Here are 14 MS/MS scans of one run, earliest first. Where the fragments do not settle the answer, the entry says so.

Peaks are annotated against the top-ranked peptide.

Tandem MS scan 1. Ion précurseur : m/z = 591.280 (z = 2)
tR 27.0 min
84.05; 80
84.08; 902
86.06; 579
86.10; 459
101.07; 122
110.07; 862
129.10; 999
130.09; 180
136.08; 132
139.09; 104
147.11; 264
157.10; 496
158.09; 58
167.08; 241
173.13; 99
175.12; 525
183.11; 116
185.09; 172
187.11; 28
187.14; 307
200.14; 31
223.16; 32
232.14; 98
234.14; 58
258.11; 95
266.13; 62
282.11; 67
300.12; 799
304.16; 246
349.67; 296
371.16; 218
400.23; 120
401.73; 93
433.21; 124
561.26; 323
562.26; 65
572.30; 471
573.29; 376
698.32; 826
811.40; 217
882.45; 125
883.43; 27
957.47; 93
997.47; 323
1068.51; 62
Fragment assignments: imm. E-18 at 84.05; a1 at 86.06; imm. L/I at 86.10; imm. Q at 101.07; imm. H at 110.07; a2 at 157.10; y1-17 at 158.09; b2-18 at 167.08; y1 at 175.12; b2 at 185.09; internal QE at 258.11; internal HQ at 266.13; b3-18 at 282.11; b3 at 300.12; y2 at 304.16; y5(2+) at 349.67; b4 at 371.16; y3 at 433.21; y4 at 561.26; y5 at 698.32; y6 at 811.40; y7 at 882.45; y8 at 997.47; y9 at 1068.51
Candidate sequences:
  [Acetyl]-AADALHQEER (confidence 85%)
  other (confidence 15%)

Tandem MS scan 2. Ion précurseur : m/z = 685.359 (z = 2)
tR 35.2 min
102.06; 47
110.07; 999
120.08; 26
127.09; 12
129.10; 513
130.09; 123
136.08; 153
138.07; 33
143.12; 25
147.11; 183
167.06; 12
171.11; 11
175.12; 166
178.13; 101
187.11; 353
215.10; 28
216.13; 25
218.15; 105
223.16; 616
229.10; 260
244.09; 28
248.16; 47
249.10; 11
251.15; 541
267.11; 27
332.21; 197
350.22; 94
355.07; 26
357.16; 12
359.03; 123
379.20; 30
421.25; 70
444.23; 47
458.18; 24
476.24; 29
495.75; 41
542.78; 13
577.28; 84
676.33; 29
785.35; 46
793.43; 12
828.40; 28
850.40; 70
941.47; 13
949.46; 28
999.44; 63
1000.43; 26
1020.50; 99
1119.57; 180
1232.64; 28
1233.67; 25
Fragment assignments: imm. H at 110.07; y1 at 175.12; a2 at 223.16; b2 at 251.15; b3-18 at 332.21; b3 at 350.22; y9 at 1020.50; y10 at 1119.57; y11 at 1232.64
Candidate sequences:
  HIVVPSPDVRGR with a potassium ion in place of a proton (+37.956 Da); the site is not settled (confidence 25%)
  HLNPVSSSNSSLK (confidence 5%)
  other (confidence 70%)

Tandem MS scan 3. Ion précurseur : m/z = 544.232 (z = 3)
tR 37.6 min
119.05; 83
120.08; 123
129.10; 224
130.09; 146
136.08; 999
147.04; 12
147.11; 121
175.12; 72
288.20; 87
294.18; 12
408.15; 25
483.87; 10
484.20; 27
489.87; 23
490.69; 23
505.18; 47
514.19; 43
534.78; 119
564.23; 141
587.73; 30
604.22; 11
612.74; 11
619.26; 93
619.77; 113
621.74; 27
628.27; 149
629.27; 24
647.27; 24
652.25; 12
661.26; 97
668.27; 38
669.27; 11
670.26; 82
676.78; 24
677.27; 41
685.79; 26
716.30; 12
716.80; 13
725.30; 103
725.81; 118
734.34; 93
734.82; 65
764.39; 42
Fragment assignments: imm. F at 120.08; y1-18 at 129.10; y1-17 at 130.09; imm. Y at 136.08; y1 at 147.11; y2 at 294.18; y11(3+) at 489.87; y9-18(2+) at 619.26; y9-17(2+) at 619.77; y9(2+) at 628.27; y10-18(2+) at 676.78; y10-17(2+) at 677.27; y10(2+) at 685.79; y11-18(2+) at 725.30; y11-17(2+) at 725.81
Candidate sequences:
  YPDHMKQHDFFK, carrying a calcium ion in place of two protons (+37.947 Da) at an undetermined site (confidence 40%)
  other (confidence 60%)

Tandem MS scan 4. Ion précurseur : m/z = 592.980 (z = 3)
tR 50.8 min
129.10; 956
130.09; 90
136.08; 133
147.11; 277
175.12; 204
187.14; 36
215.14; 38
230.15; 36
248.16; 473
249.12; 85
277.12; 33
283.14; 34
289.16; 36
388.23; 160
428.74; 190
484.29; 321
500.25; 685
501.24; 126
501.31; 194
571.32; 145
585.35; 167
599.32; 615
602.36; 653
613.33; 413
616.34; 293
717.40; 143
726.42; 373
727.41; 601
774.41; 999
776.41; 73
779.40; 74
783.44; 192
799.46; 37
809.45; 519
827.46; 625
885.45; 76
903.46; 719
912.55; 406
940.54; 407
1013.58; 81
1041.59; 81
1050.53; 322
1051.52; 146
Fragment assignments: y1 at 175.12; internal TL-28 at 187.14; internal TL at 215.14; internal FE-28 at 249.12; internal FE at 277.12; b2-17 at 283.14; y2 at 289.16; y3 at 388.23; b7-18(2+) at 428.74; y4-17 at 484.29; b4 at 500.25; y4 at 501.31; a5 at 571.32; b5 at 599.32; y5 at 602.36; y6 at 717.40; b6 at 727.41; y7 at 774.41; y8-18 at 885.45; y8 at 903.46; y9 at 1050.53
Candidate sequences:
  [Acetyl]-TRAEVKFEGDTLVNR (confidence 85%)
  other (confidence 15%)

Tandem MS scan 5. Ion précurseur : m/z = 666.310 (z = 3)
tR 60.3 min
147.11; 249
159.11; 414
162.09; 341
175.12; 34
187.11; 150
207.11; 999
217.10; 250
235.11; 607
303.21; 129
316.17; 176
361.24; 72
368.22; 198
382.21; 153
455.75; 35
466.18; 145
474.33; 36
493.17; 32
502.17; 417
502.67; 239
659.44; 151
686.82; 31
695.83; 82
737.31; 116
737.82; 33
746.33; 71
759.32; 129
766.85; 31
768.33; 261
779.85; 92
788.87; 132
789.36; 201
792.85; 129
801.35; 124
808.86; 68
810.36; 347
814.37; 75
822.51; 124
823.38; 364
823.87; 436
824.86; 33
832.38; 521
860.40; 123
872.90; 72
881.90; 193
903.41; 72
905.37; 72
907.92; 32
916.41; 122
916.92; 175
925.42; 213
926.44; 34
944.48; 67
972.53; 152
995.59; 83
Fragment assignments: y1 at 147.11; internal SV-28 at 159.11; internal SV at 187.11; a2 at 207.11; b2-18 at 217.10; b2 at 235.11; b3-18 at 316.17; y3 at 361.24; y4 at 474.33; y6 at 659.44; y13-18(2+) at 686.82; y13(2+) at 695.83; y15-18(2+) at 779.85; y15(2+) at 788.87; y15(2+) M+1 at 789.36; y7 at 822.51; y16-18(2+) at 823.38; y16-17(2+) at 823.87; y16(2+) at 832.38; y17-18(2+) at 872.90; y18-18(2+) at 916.41; y18-17(2+) at 916.92; y18(2+) at 925.42
Candidate sequences:
  FSVSGEGEGDATYGKLTLK with a calcium ion in place of two protons (+37.947 Da) (unlocalised) (confidence 90%)

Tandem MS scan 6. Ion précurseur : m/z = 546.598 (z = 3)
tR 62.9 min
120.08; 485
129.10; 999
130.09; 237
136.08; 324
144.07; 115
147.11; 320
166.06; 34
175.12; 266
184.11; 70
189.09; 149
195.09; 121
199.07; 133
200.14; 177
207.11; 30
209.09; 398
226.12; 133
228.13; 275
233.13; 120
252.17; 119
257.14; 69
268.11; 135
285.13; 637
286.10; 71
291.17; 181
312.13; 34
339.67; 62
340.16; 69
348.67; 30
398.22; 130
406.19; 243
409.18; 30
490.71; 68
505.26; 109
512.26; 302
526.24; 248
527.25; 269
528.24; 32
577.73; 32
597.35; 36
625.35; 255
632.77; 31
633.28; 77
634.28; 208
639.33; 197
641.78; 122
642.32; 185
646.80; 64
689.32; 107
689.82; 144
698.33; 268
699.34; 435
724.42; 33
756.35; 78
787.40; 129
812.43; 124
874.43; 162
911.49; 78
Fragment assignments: y1-18 at 129.10; y1-17 at 130.09; y1 at 147.11; y2-18 at 200.14; b2-17 at 226.12; y7(2+) at 406.19; b8(2+) at 490.71; y9(2+) at 527.25; y11-18(2+) at 632.77; y11-17(2+) at 633.28; y11(2+) at 641.78; b11(2+) at 646.80; y12-18(2+) at 689.32; y12-17(2+) at 689.82; y12(2+) at 698.33
Candidate sequences:
  NKLNDLEDALQQAK with a potassium ion in place of a proton (+37.956 Da); the site is not settled (confidence 90%)

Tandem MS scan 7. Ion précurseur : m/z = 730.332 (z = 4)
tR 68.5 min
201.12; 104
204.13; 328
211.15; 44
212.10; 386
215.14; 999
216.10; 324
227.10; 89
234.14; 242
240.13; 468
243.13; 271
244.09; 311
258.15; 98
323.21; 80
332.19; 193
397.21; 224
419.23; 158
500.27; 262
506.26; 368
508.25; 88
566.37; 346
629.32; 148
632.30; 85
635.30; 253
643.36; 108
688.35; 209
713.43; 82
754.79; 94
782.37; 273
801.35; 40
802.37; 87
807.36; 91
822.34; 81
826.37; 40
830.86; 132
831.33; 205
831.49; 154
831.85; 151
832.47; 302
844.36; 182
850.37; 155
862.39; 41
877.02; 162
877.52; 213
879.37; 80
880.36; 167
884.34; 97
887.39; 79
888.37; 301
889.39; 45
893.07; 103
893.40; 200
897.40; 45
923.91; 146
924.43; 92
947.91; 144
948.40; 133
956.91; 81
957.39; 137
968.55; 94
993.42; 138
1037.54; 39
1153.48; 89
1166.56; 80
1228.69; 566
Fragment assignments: y2 at 204.13; a2 at 215.14; internal SGA at 216.10; b2 at 243.13; y3-17 at 258.15; y4 at 332.19; y5 at 419.23; b4 at 500.27; y6 at 506.26; b10(2+) at 629.32; y7 at 635.30; y8 at 782.37; y16-18(2+) at 822.34; y9-18 at 879.37; y9-17 at 880.36; y17(2+) at 888.37; y9 at 897.40; y18-18(2+) at 947.91; y18-17(2+) at 948.40; y18(2+) at 956.91; y21(2+) at 1153.48
Candidate sequences:
  LEKEIETYHNLLEGGQEDFESSGAGK, carrying a potassium ion in place of a proton (+37.956 Da) at an undetermined site (confidence 90%)

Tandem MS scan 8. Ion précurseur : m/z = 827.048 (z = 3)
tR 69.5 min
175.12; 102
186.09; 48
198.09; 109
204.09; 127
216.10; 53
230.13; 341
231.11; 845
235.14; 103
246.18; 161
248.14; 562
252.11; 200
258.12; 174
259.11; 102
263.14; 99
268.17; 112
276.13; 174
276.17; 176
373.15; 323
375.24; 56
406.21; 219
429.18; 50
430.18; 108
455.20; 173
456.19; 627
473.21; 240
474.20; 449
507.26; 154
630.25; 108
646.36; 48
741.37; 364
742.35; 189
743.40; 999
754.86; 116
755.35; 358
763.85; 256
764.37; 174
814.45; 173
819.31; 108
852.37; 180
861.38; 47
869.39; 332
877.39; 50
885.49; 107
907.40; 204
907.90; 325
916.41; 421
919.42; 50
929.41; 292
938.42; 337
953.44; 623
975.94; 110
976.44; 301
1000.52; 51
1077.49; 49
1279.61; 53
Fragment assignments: internal NT-18 at 198.09; internal NT at 216.10; y2 at 246.18; a2 at 248.14; b2-18 at 258.12; b2-17 at 259.11; internal IPG at 268.17; b2 at 276.13; b3-17 at 373.15; y3 at 406.21; b4-18 at 473.21; b4-17 at 474.20; y4 at 507.26; y6 at 741.37; b14-18(2+) at 754.86; b14-17(2+) at 755.35; b14(2+) at 763.85; y15-18(2+) at 852.37; y15(2+) at 861.38; y17-18(2+) at 929.41; y17(2+) at 938.42; y8 at 953.44
Candidate sequences:
  QFNTIPGLMEGTAKPDYATC[Carbamidomethyl]VK with a calcium ion in place of two protons (+37.947 Da) (unlocalised) (confidence 40%)
  other (confidence 60%)

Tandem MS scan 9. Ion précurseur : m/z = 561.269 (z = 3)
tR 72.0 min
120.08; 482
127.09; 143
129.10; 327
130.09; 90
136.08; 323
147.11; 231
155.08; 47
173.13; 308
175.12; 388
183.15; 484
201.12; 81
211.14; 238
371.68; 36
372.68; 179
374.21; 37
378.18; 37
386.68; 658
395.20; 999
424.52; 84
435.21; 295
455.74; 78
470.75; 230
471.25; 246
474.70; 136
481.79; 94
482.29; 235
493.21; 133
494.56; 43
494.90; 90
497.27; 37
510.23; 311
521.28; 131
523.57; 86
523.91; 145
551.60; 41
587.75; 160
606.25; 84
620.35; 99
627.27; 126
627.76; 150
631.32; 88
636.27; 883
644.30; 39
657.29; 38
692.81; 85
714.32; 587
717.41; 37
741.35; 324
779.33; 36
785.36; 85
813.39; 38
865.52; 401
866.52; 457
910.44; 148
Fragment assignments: imm. F at 120.08; imm. Y at 136.08; a2 at 173.13; y1 at 175.12; internal PL-28 at 183.15; b2 at 201.12; internal PL at 211.14; y3-17 at 378.18; y3 at 395.20; y4-17 at 493.21; y13(3+) at 494.56; y4 at 510.23; y10(2+) at 587.75; y11-18(2+) at 627.27; y11-17(2+) at 627.76; y11(2+) at 636.27; y12(2+) at 692.81; y6 at 714.32; y13(2+) at 741.35; y7 at 813.39; y8 at 910.44
Candidate sequences:
  LSPLPPEPVGFDYGR with a calcium ion in place of two protons (+37.947 Da) (unlocalised) (confidence 90%)

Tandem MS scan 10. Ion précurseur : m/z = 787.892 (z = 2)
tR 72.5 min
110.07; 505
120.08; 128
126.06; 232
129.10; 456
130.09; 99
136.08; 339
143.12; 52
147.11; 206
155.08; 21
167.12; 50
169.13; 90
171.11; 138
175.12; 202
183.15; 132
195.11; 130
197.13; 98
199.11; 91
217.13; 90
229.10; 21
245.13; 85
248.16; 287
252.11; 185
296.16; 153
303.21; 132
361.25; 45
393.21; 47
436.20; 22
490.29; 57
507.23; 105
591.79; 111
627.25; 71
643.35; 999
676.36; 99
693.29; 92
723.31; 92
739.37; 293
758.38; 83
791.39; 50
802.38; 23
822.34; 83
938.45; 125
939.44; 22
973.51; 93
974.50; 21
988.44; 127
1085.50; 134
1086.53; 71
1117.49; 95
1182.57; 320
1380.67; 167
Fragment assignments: imm. F at 120.08; y1-18 at 129.10; y1-17 at 130.09; y1 at 147.11; a2 at 167.12; b2 at 195.11; y2 at 248.16; internal PPT at 296.16; y3 at 361.25; b4 at 393.21; y4 at 490.29; internal PFFD at 507.23; y10(2+) at 591.79; y6 at 676.36; internal PFFDAD at 693.29; y13(2+) at 739.37; y7 at 791.39; y8 at 938.45; b10 at 1085.50; y10 at 1182.57; y12 at 1380.67
Candidate sequences:
  PPPTPFFDADELTK (confidence 99%)

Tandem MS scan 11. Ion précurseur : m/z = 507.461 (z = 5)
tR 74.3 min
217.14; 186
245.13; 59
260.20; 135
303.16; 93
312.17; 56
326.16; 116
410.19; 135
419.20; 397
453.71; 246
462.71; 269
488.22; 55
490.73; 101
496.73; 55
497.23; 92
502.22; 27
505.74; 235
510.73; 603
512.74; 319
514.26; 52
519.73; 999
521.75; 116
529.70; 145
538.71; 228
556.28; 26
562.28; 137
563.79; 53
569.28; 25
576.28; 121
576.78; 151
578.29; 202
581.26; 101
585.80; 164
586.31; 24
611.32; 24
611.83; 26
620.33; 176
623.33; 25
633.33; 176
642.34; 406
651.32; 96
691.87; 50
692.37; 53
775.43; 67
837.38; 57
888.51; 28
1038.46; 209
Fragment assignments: none made
Candidate sequences: unassigned

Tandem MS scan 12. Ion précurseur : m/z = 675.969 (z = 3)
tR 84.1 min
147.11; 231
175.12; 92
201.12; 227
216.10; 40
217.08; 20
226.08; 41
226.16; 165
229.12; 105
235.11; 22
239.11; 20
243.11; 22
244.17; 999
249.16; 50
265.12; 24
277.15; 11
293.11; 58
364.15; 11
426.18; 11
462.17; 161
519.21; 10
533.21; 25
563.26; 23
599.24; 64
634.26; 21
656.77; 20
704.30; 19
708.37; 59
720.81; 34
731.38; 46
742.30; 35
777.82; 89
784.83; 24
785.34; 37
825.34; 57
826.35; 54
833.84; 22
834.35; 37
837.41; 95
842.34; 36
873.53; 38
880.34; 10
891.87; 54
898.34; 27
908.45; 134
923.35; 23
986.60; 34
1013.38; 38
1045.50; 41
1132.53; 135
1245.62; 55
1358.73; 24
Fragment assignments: y1 at 147.11; a2 at 201.12; y2-18 at 226.16; b2 at 229.12; internal NQ at 243.11; y2 at 244.17; y7 at 731.38; b8 at 923.35
Candidate sequences:
  VENQDAIDAAMVGMLADPK, carrying a calcium ion in place of two protons (+37.947 Da) at an undetermined site (confidence 40%)
  other (confidence 60%)

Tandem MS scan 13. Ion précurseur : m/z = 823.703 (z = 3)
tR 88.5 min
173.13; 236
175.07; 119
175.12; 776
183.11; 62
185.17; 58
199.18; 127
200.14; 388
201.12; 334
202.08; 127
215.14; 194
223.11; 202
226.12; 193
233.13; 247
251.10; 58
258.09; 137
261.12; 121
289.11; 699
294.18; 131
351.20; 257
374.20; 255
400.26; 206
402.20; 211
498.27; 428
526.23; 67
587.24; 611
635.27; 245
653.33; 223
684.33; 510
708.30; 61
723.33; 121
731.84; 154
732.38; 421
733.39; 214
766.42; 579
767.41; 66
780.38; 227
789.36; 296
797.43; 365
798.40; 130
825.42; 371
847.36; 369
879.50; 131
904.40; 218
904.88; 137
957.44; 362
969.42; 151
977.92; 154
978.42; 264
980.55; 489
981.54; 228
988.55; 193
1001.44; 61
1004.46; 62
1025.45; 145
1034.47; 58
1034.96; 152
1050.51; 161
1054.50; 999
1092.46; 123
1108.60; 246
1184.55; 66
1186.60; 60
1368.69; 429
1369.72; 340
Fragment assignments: b2 at 175.07; a3 at 261.12; b3 at 289.11; y2 at 294.18; y3 at 351.20; a4 at 374.20; b4 at 402.20; y4 at 498.27; y6 at 684.33; b12(2+) at 708.30; y12-17(2+) at 723.33; y12(2+) at 731.84; y7-17 at 780.38; y13(2+) at 789.36; y7 at 797.43; y8 at 957.44; y16-17(2+) at 969.42; y16(2+) at 977.92; y16(2+) M+1 at 978.42; y17-18(2+) at 1025.45; y17(2+) at 1034.47; y9 at 1054.50
Candidate sequences:
  SSNILFDDDKIEPC[Carbamidomethyl]LGEFGFK with a calcium ion in place of two protons (+37.947 Da); the site is not settled (confidence 90%)

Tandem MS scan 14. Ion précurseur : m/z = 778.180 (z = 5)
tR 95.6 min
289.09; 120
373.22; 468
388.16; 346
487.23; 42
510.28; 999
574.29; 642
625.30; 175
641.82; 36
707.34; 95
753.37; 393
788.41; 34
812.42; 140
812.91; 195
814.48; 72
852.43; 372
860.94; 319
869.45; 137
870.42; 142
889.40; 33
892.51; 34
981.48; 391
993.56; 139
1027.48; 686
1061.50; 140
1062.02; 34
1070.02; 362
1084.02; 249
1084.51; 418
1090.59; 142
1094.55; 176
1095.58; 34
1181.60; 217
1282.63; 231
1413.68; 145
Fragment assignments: internal C[Carbamidomethyl]Q at 289.09; y3 at 373.22; b3 at 388.16; b4 at 487.23; y4 at 510.28; y15(3+) at 574.29; y5 at 625.30; y11(2+) at 641.82; y12(2+) at 707.34; y6 at 753.37; y14(2+) at 812.42; y14(2+) M+1 at 812.91; y7 at 852.43; y15(2+) at 860.94; b15(2+) at 870.42; y8 at 981.48; b18(2+) at 1027.48; b19(2+) at 1084.02; y9 at 1094.55; y10 at 1181.60; y11 at 1282.63; y12 at 1413.68
Candidate sequences:
  VC[Carbamidomethyl]QVIGAIVDVRFEDQEGLPPIMTSLEVQDHPTR with a calcium ion in place of two protons (+37.947 Da); the site is not settled (confidence 40%)
  other (confidence 60%)

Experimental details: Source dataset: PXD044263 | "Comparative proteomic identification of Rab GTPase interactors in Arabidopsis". This one is from Arabidopsis thaliana. Recorded for this sample: strain: Col-0; material: roots; treatment: naphthyl acetic acid; dose: 5 µM; time: 3 days after treatment (17 days growth); medium: 0.3x Murashige and Skoog, 1% sucrose, liquid; extract: anti-GFP co-immunoprecipitation of crosslinked microsomes. Peptides were produced with trypsin as the protease. Instrument used: Q Exactive.